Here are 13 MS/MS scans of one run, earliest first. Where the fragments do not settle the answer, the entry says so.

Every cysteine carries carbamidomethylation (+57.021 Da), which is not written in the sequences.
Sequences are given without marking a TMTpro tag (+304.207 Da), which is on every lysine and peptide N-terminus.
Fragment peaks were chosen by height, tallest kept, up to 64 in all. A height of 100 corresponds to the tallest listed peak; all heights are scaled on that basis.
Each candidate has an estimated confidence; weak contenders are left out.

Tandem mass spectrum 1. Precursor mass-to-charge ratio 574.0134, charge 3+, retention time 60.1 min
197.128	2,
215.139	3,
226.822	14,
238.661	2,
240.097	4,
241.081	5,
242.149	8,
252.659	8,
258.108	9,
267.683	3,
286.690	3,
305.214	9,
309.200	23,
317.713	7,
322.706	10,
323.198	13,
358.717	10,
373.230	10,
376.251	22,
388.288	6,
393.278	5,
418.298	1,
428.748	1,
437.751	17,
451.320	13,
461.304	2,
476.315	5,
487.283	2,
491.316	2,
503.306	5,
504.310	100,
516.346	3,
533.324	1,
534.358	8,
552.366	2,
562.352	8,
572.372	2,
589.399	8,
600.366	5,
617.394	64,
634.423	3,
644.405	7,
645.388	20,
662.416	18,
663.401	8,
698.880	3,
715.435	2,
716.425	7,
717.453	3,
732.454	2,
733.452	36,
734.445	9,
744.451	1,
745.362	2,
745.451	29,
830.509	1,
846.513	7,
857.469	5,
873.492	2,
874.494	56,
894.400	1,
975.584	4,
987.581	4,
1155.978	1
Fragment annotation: b2 (504.31) | b3 (617.39) | b5 (874.49) | y4 (733.45) | b4 (745.45) | b1 (376.25) | y3-NH3 (645.39) | y3 (662.42) | y3-NH3²⁺ (323.20) | y1 (451.32) | y3-H2O²⁺ (322.71) | y4-NH3²⁺ (358.72) | cleaved tag (305.21) | internal QE (258.11) | y2 (534.36) | internal QL (242.15) | a3 (589.40) | y3-H2O (644.41) | y4-NH3 (716.43) | b3-NH3 (600.37) | b5-NH3 (857.47) | a2 (476.32) | y6 (975.58) | internal QE-H2O (240.10) | b6 (987.58) | a4 (717.45) | y2²⁺ (267.68) | y2-H2O (516.35) | b2-NH3 (487.28) | y4-H2O (715.44)
Best hit: AQLQEIAQT[-18.0106]K 90%
Mods: dehydration on T9
Formula: C64[13C]14H132N16[15N]4O22
Matched intensity: 74%
Cleavages seen: 9 of 9
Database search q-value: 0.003
Order not shown by the fragments: none

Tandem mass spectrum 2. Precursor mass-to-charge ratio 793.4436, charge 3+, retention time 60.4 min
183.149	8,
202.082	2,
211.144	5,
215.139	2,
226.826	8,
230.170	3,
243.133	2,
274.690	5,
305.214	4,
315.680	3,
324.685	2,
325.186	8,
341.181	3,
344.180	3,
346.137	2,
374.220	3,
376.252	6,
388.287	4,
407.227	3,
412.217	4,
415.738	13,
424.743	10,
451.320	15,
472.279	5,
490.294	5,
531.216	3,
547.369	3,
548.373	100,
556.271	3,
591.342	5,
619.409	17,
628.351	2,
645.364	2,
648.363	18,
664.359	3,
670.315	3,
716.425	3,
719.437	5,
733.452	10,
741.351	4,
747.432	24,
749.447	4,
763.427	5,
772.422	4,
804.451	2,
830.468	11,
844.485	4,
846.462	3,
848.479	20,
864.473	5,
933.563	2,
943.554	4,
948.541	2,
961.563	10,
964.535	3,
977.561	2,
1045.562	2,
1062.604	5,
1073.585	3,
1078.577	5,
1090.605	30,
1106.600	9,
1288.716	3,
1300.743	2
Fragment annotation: none
Best hit: unassigned

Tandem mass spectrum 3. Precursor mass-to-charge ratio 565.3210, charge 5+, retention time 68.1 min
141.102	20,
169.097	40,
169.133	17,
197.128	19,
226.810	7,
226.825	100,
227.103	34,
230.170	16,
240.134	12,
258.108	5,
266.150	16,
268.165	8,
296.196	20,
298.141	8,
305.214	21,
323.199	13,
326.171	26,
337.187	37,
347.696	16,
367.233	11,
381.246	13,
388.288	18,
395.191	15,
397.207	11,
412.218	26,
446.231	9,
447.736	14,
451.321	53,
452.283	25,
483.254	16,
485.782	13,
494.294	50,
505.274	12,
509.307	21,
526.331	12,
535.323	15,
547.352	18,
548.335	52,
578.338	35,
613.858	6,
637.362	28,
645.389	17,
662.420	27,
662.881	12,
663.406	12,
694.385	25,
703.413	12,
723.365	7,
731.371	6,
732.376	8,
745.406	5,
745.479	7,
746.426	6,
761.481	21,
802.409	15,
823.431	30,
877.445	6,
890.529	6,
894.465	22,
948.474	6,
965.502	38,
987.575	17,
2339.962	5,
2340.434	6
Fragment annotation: y1 (451.32) | y6²⁺ (494.29) | b7 (965.50) | internal APAP (337.19) | y8²⁺ (578.34) | b5 (823.43) | b3 (637.36) | y3 (662.42) | internal PEV (326.17) | b1 (452.28) | b4 (694.39) | b6 (894.47) | cleaved tag (305.21) | y4 (761.48) | b2 (509.31) | internal PVV (296.20) | y3-NH3 (645.39) | y6 (987.58) | internal PAP (266.15) | internal PVVAPA (535.32) | internal PAPE (395.19) | y6-NH3²⁺ (485.78) | y3-NH3²⁺ (323.20) | y4²⁺ (381.25) | internal AAP (240.13) | internal PAPAPA (505.27) | internal APVV (367.23) | internal APEV (397.21) | internal APV (268.17) | internal APE (298.14) | b6-NH3 (877.45) | y12²⁺ (746.43) | y9²⁺ (613.86) | y5 (890.53) | b7-NH3 (948.47) | internal GEA (258.11)
Best hit: FGQGEAAPVVAPAPAPAPEVQT[-18.0106]K 85%
Mods: dehydration on T22
Formula: C117[13C]14H206N28[15N]4O36
Matched intensity: 57%
Cleavages seen: 15 of 22
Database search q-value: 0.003
Order not shown by the fragments: P8-A11, P12-P14, P16-A17, Q21-T22

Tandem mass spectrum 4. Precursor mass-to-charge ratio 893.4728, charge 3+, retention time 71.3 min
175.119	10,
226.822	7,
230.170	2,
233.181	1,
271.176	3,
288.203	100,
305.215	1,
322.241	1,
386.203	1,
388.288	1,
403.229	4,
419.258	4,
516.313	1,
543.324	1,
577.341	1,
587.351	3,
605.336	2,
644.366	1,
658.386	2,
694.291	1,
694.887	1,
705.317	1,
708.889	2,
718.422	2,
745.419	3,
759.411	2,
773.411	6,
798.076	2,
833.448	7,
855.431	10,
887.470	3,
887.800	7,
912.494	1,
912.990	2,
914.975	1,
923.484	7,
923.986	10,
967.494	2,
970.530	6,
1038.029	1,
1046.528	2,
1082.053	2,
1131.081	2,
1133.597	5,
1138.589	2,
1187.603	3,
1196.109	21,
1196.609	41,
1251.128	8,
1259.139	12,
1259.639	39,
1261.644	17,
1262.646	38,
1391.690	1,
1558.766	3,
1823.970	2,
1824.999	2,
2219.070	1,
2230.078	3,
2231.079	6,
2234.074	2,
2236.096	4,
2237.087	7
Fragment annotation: y2 (288.20) | b15²⁺ 13C (1196.61) | y11 (1262.65) | b15²⁺ (1196.11) | b4 (855.43) | y1 (175.12) | parent-NH3³⁺ (887.80) | y9 (970.53) | b7²⁺ (773.41) | y10 (1133.60) | y3 (403.23) | b1 (419.26) | b15-NH3²⁺ (1187.60) | y2-NH3 (271.18) | parent-H2O³⁺ (887.47) | y5 (587.35) | y7 (745.42) | b2 (605.34) | b13²⁺ (1082.05) | b6²⁺ (708.89) | b12²⁺ (1046.53) | b14²⁺ (1138.59) | y13²⁺ 13C (912.99) | b3 (718.42) | y6 (658.39) | y13 (1823.97) | b10²⁺ (967.49) | cleaved tag (305.22) | y13²⁺ (912.49) | y3-NH3 (386.20) | a2 (577.34) | y4 (516.31) | y12 (1391.69) | b5²⁺ (644.37) | b12-NH3²⁺ (1038.03)
Best hit: NWIDKEEYPQSAAIDLR with a sodium ion in place of a proton (+21.982 Da) (unlocalised) 90%

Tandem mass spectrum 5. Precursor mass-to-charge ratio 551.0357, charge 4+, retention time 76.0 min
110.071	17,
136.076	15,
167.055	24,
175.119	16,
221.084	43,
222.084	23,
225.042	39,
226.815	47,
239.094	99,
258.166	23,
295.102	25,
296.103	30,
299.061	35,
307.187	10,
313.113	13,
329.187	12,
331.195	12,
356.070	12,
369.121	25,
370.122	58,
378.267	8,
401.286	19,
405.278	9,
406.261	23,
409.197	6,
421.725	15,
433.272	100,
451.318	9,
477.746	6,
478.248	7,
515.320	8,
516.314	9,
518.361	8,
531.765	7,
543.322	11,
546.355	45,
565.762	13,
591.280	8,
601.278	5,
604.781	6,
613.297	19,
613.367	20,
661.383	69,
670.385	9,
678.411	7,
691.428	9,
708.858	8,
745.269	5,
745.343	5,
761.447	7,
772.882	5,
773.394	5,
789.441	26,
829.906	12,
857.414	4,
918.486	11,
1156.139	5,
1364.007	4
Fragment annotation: b1 (406.26) | y5 (613.37) | y3 (401.29) | b8²⁺ (613.30) | imm(H) (110.07) | y1 (175.12) | imm(Y) (136.08) | b5²⁺ (421.73) | b3²⁺ (329.19) | y14²⁺ (829.91) | b2 (543.32) | y5²⁺ (307.19) | y4 (516.31) | a2 (515.32) | a1 (378.27) | y12²⁺ (708.86) | b8-NH3²⁺ (604.78) | y13²⁺ (772.88)
Best hit: THNQGVFDVYTPDILR with a sodium ion in place of a proton (+21.982 Da) (unlocalised) 90%

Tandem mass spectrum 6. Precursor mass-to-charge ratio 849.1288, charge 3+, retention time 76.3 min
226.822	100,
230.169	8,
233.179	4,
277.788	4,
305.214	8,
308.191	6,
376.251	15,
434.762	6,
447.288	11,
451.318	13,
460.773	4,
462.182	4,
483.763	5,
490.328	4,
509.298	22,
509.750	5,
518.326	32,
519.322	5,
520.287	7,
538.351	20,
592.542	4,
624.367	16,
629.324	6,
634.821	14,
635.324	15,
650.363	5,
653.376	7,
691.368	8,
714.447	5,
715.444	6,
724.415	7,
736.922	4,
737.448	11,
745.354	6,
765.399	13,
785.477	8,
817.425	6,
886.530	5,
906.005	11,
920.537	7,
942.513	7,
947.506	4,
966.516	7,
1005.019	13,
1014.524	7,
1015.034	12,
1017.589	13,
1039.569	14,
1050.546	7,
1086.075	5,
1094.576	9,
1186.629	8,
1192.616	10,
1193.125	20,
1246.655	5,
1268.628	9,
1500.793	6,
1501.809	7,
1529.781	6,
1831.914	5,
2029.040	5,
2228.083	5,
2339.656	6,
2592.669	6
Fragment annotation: none
Best hit: unassigned

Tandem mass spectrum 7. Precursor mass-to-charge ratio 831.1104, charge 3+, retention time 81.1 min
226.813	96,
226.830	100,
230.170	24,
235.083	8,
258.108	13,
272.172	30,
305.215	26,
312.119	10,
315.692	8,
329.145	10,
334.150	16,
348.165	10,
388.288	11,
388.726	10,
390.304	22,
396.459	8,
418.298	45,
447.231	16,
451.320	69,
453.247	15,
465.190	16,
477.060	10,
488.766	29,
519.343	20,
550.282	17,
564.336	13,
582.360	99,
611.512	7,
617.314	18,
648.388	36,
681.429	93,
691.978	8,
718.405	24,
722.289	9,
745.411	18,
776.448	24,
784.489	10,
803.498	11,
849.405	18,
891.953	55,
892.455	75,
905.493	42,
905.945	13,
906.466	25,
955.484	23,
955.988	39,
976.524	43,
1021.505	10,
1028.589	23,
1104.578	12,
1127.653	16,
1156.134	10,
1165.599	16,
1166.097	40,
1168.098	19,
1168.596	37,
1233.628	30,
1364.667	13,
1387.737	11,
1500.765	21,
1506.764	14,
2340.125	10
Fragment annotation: y2 (582.36) | y3 (681.43) | y1 (451.32) | b1 (418.30) | b6 (976.52) | b5 (905.49) | b14²⁺ 13C (955.99) | b3 (648.39) | b8 (1233.63) | cleaved tag (305.22) | b4 (776.45) | y6 (1028.59) | b14²⁺ (955.48) | a1 (390.30) | b2 (519.34) | b12²⁺ (849.41) | internal MVD[-18.0106]H (465.19) | internal VD[-18.0106]H (334.15) | internal VD[-18.0106]HL (447.23) | y7 (1127.65) | b9 (1364.67) | internal EQ (258.11) | b13²⁺ (905.95) | y7²⁺ (564.34) | b7 (1104.58) | y9 (1387.74) | internal QEA (329.15) | internal D[-18.0106]HL (348.17) | internal D[-18.0106]H (235.08)
Best hit: ITEQEAQEMVD[-18.0106]HLVMK 90%
Mods: dehydration on D11
Formula: C96[13C]14H181N23[15N]4O33S2
Matched intensity: 50%
Cleavages seen: 14 of 15
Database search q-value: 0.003
Order not shown by the fragments: D11-H12

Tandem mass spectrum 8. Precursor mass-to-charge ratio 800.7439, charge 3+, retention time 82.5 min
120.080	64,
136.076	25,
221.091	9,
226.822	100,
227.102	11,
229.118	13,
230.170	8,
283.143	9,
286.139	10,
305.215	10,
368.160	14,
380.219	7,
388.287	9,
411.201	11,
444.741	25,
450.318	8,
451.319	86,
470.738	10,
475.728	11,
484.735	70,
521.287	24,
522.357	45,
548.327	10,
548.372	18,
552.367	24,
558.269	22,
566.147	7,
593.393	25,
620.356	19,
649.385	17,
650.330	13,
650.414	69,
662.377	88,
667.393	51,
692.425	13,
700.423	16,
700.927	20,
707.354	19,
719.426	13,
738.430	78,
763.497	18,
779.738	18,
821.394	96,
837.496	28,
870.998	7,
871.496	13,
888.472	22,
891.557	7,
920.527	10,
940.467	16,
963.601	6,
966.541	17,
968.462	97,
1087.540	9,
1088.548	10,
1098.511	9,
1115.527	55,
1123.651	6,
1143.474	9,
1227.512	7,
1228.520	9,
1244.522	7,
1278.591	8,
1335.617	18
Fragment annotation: b6 (968.46) | b5 (821.39) | y1 (451.32) | y4 (738.43) | imm(F) (120.08) | b7 (1115.53) | y3 (667.39) | y5 (837.50) | imm(Y) (136.08) | y2 (552.37) | b2 (521.29) | b4 (707.35) | b9 (1335.62) | y3-H2O (649.39) | y6 (966.54) | y14²⁺ (940.47) | internal FYG (368.16) | b3 (650.33) | internal VE (229.12) | cleaved tag (305.22) | a7 13C (1088.55) | internal GVE (286.14) | a7 (1087.54) | b7-NH3 (1098.51) | internal YG (221.09) | b8 (1278.59)
Best hit: SEEGNFFYGVEVAS[+27.9949]TK 90%
Mods: formylation on S14
Formula: C96[13C]14H164N20[15N]4O35
Matched intensity: 51%
Cleavages seen: 14 of 15
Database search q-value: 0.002
Species: Bdellovibrio bacteriovorus
Order not shown by the fragments: S1-E2

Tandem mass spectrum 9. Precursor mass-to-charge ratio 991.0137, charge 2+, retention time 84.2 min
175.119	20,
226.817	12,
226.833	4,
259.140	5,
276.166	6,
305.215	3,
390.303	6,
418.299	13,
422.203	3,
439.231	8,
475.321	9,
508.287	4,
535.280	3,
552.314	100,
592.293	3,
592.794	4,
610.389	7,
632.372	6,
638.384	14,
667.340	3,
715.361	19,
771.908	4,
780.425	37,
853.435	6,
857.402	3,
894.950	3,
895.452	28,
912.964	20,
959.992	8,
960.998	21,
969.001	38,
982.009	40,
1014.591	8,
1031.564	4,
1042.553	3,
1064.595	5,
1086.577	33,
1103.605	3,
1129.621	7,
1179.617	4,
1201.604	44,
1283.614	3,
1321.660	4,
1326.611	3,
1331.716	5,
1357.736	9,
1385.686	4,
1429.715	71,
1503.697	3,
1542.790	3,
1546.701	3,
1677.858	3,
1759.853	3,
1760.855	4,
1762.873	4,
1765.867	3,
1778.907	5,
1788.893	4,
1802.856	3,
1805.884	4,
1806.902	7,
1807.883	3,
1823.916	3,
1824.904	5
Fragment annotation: y4 (552.31) | b10 (1429.72) | b8 (1201.60) | parent-H2O²⁺ (982.01) | y6 (780.43) | b7 (1086.58) | y7 (895.45) | y1 (175.12) | b3 (638.38) | b1 (418.30) | b2 (475.32) | y3 (439.23) | b13 (1806.90) | a3 (610.39) | y2 (276.17) | a1 (390.30) | a13 (1778.91) | y2-NH3 (259.14) | b13-H2O (1788.89) | y11-NH3 (1326.61) | cleaved tag (305.22) | b11 (1542.79) | y3-NH3 (422.20) | y13-NH3 (1546.70) | y5 (667.34)
Best hit: LGYPITDDLDIYTR with a sodium ion in place of a proton (+21.982 Da); the site is not settled 90%

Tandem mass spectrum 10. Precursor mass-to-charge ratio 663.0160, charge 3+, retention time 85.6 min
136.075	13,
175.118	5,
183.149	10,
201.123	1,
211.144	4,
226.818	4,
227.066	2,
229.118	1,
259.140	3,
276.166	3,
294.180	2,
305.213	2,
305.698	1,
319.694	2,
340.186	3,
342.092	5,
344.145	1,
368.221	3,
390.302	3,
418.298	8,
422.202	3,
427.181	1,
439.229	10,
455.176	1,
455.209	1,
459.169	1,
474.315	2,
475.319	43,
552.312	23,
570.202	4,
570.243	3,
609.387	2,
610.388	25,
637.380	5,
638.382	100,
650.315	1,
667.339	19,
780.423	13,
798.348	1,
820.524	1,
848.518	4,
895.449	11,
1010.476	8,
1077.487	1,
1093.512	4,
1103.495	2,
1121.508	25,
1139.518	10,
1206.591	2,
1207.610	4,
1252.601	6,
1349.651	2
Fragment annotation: b3 (638.38) | b2 (475.32) | a3 (610.39) | y9-H2O (1121.51) | y4 (552.31) | y5 (667.34) | y6 (780.42) | imm(Y) (136.08) | y7 (895.45) | y9 (1139.52) | internal PI-CO (183.15) | y3 (439.23) | b1 (418.30) | y8 (1010.48) | y10 (1252.60) | y1 (175.12) | internal PI (211.14) | b8 (1207.61) | b5 (848.52) | y3-NH3 (422.20) | internal PIT[+27.9949] (340.19) | y2 (276.17) | internal PIT[+27.9949]DD (570.24) | a1 (390.30) | y2-NH3 (259.14) | cleaved tag (305.21) | y11 (1349.65) | internal PIT[+27.9949]D (455.21) | internal DDL (344.15) | internal DL-CO (201.12) | a5 (820.52) | internal DDLD (459.17) | internal DL (229.12) | y5-NH3 (650.32)
Best hit: LGYPIT[+27.9949]DDLDIYTR 90%
Mods: formylation on T6
Formula: C84[13C]7H140N18[15N]2O29
Matched intensity: 89%
Cleavages seen: 13 of 13
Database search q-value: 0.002
Order not shown by the fragments: none

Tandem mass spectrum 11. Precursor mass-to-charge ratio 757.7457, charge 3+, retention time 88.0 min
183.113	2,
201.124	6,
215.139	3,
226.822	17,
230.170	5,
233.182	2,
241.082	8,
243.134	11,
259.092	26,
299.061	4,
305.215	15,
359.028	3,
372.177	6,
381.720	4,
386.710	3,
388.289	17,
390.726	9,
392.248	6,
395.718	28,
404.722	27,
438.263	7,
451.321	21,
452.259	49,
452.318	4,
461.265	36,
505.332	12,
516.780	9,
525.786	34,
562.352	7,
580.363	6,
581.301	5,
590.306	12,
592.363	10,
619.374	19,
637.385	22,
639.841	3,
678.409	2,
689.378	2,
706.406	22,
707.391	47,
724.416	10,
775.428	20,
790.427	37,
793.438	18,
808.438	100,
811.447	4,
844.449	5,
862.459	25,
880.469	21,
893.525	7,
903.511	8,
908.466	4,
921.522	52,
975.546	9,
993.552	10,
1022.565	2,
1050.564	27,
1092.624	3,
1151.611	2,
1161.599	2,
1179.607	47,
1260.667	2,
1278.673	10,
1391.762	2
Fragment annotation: none
Best hit: no peptide assigned

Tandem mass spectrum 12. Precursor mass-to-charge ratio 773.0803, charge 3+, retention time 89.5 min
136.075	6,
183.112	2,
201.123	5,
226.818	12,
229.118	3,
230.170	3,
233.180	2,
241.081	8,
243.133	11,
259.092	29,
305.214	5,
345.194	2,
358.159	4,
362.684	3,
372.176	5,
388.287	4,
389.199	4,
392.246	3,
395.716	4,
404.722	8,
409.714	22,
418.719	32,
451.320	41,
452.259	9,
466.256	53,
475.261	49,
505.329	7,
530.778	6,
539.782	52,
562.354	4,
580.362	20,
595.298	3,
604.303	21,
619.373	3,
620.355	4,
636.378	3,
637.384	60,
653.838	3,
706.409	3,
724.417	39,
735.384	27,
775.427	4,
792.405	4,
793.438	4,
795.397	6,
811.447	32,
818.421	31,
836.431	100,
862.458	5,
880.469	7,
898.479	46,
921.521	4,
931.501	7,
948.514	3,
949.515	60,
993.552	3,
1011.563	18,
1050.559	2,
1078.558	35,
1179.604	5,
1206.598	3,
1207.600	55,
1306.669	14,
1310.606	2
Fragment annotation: b5 (836.43) | b6 (949.52) | y3 (637.38) | b8 (1207.60) | y6 (898.48) | y1 (451.32) | y4 (724.42) | b7 (1078.56) | y5 (811.45) | b5-H2O (818.42) | internal EE (259.09) | b4 (735.38) | y2 (580.36) | y7 (1011.56) | b9 (1306.67) | internal LE (243.13) | internal EE-H2O (241.08) | b2 (505.33) | y6-H2O (880.47) | b6-H2O (931.50) | internal LEE (372.18) | internal LS (201.12) | cleaved tag (305.21) | a8 (1179.60) | b3 (620.36) | y2-H2O (562.35) | y5-H2O (793.44) | a6 (921.52) | internal EEV (358.16) | y7-H2O (993.55) | b1 (392.25) | internal LS[+27.9949] (229.12) | y4-H2O (706.41) | y3-H2O (619.37) | internal LS-H2O (183.11) | a7 (1050.56)
Best hit: SLS[+27.9949]DTLEEVLSSSGEK 90%
Mods: formylation on S3
Formula: C86[13C]14H167N19[15N]4O38
Matched intensity: 68%
Cleavages seen: 15 of 15
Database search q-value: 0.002
Order not shown by the fragments: none

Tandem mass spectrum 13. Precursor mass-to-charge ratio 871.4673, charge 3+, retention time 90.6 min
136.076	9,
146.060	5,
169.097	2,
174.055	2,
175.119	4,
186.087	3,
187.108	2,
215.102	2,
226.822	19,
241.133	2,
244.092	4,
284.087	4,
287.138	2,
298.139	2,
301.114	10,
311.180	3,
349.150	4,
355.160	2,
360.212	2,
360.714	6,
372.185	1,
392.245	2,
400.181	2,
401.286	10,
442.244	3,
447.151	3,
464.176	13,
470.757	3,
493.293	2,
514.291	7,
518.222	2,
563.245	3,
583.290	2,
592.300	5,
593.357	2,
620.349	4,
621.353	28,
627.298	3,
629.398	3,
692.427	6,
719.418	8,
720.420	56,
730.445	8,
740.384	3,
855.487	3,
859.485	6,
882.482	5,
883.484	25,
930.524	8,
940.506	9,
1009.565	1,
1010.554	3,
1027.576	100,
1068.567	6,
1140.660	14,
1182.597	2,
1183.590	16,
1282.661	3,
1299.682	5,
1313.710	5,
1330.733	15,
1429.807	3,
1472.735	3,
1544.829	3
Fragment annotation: y9 (1027.58) | b4 (720.42) | b3 (621.35) | b5 (883.48) | b8 (1183.59) | y11 (1330.73) | y10 (1140.66) | internal YGQD (464.18) | internal GQD (301.11) | y3 (401.29) | imm(Y) (136.08) | b6 (940.51) | y8 (930.52) | y6 (730.45) | y9²⁺ (514.29) | b7 (1068.57) | a4 (692.43) | y7 (859.49) | y11-NH3 (1313.71) | internal YGQ (349.15) | internal QD (244.09) | y1 (175.12) | internal GQ (186.09) | internal PAETLD (627.30) | a5 (855.49) | y12 (1429.81) | y5 (629.40) | b10 (1472.74) | y9-NH3 (1010.55) | y13 (1544.83) | b9 (1282.66) | internal DV-CO (187.11) | internal DV (215.10) | internal PAE (298.14) | b1 (392.25) | a3 (593.36) | internal GQDV (400.18) | b2 (493.29) | internal PA (169.10) | y9-H2O (1009.57)
Best hit: STQVYGQDVW[+3.9949]LPAETLDLIR 90%
Mods: oxidation to kynurenine on W10
Formula: C111[13C]7H187N27[15N]2O37
Matched intensity: 81%
Cleavages seen: 17 of 19
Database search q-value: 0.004
Order not shown by the fragments: L16-D17

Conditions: Proteolytic enzyme: trypsin. Spectra were acquired on Orbitrap Fusion Lumos.